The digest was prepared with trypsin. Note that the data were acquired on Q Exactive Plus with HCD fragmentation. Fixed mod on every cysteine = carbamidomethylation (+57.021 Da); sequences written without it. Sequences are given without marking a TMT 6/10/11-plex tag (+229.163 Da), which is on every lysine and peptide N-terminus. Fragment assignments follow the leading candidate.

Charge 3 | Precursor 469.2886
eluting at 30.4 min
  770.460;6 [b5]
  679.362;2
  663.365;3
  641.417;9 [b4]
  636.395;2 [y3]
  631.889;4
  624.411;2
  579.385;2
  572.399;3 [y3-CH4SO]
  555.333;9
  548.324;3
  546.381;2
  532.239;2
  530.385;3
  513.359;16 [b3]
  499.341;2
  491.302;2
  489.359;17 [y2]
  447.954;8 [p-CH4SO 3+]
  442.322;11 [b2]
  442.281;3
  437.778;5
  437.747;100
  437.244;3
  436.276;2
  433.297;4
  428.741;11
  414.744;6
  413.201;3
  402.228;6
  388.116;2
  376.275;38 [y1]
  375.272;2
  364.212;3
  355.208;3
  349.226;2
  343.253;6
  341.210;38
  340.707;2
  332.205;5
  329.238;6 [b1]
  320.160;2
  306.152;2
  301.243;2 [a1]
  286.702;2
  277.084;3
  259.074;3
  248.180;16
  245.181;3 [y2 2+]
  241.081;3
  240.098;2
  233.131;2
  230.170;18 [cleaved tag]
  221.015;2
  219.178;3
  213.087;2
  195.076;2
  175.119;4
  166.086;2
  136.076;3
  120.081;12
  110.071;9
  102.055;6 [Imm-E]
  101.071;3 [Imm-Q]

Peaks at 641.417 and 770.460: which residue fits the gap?
The residue matching the gap of 129.043 is glutamate (E), residue mass 129.043.

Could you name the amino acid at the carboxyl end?
Lysine, i.e. K.

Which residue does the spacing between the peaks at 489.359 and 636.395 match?
The spacing of 147.036 matches methionine (M) with oxidation, whose residue mass is 147.035.

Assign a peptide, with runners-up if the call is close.
VLAQEM(ox)IK
Est. probability: 99%

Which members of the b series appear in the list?
b1, b2, b3, b4 and b5.